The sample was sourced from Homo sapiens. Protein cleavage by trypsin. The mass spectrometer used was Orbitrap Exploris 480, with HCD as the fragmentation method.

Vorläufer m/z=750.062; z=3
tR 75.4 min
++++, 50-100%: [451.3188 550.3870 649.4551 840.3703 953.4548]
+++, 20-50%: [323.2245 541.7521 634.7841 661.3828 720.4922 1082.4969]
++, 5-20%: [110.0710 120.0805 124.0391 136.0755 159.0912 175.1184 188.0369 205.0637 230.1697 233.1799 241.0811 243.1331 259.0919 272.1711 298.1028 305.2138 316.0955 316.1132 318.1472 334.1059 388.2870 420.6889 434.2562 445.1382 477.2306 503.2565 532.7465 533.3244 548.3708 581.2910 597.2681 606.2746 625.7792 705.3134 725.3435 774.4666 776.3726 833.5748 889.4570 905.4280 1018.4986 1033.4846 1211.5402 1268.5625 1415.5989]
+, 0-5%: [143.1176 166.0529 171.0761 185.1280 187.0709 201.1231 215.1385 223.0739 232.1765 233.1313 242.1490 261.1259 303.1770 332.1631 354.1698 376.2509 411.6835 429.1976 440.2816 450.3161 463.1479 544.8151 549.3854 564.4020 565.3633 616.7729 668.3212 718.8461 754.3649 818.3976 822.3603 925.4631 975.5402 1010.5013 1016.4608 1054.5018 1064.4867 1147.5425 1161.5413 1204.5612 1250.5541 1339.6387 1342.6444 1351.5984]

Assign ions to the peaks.
* 185.13 = int(LA)
* 187.07 = int(EG)
* 205.06 = int(GM[Oxidation])
* 215.14 = int(LE-CO)
* 233.13 = int(M[Oxidation]L-CO)
* 241.08 = int(EE-H2O)
* 243.13 = int(LE)
* 259.09 = int(EE)
* 261.13 = int(M[Oxidation]L)
* 298.10 = int(EEG-H2O)
* 305.21 = cleaved tag
* 316.10 = int(EGM[Oxidation]-H2O)
* 316.11 = int(EEG)
* 318.15 = int(GM[Oxidation]L)
* 332.16 = int(M[Oxidation]LA)
* 334.11 = int(EGM[Oxidation])
* 429.20 = int(LEEG)
* 434.26 = b1
* 451.32 = y1
* 463.15 = int(EEGM[Oxidation])
* 550.39 = y2
* 581.29 = b2
* 649.46 = y3
* 668.32 = b3
* 720.49 = y4
* 725.34 = b4
* 776.37 = b5-CH4SO
* 822.36 = b5-H2O
* 833.57 = y5
* 840.37 = b5
* 889.46 = b6-CH4SO
* 925.46 = a6
* 953.45 = b6
* 1018.50 = b7-CH4SO
* 1054.50 = a7
* 1064.49 = b7-H2O
* 1082.50 = b7
* 1147.54 = b8-CH4SO
* 1204.56 = b9-CH4SO
* 1211.54 = b8
* 1250.55 = b9-H2O
* 1268.56 = b9
* 1351.60 = b10-CH4SO
* 1415.60 = b10

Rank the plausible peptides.
[TMTpro]-EM[Oxidation]SGDLEEGM[Oxidation]LAVVK[TMTpro]
Chance of being right: 99%

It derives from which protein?
Annexin A11 (ANXA11, P50995), residues 413 to 427.

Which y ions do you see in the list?
y1, y2, y3, y4 and y5.

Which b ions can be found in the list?
b1, b2, b3, b4, b5, b6, b7, b8, b9 and b10.